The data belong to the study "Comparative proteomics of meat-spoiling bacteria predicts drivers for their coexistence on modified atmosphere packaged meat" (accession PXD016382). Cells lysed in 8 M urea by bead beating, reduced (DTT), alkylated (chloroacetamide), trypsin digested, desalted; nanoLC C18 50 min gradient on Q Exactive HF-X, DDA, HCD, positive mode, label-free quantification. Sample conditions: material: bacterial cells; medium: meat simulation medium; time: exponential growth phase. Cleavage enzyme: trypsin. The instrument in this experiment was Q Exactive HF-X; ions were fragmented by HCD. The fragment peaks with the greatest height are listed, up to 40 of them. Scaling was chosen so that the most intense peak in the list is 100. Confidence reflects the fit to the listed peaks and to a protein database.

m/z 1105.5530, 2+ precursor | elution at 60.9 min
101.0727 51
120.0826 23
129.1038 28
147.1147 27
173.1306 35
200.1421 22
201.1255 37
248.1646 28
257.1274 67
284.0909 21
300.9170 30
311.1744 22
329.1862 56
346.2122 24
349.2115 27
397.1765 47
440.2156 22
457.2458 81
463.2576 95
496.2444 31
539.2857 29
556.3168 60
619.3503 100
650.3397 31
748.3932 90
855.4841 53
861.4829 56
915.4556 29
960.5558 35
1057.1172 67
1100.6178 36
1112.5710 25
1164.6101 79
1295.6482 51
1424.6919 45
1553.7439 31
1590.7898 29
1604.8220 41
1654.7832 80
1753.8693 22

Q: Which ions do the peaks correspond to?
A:
  147.11 y1
  248.16 y2
  349.21 y3
  463.26 y4
  619.35 y6
  748.39 y7
  861.48 y8
  960.56 y9
  1164.61 y11
  1295.65 y12
  1424.69 y13
  1553.74 y14
  1654.78 y15
  1753.87 y16
  201.13 b2
  329.19 b3
  457.25 b4
  556.32 b5
  915.46 b8
  129.10 y1-H2O
  1590.79 y15-CH4SO
  311.17 b3-H2O
  440.22 b4-NH3
  539.29 b5-NH3
  173.13 a2
  257.13 internal QQ
  101.07 Q immonium

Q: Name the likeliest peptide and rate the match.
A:
* SLQQVTEEMGM(+15.99)VIEGVNTTK (prob. 99%)

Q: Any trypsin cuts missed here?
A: The peptide contains none.